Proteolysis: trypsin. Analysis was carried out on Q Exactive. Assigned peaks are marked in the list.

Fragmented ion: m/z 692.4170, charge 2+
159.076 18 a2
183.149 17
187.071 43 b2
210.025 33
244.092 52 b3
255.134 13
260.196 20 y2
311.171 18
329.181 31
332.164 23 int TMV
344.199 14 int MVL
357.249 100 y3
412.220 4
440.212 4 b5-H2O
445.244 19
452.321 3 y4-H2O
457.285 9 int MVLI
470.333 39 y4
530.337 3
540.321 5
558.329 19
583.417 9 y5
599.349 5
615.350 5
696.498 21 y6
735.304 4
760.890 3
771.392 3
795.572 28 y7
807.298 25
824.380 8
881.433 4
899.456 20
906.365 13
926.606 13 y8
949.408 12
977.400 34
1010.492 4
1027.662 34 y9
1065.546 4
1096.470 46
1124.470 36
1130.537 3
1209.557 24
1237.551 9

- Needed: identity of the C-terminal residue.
  That is lysine (K).

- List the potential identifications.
  * GEGITMVLILPLK, high

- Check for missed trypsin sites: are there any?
  Zero.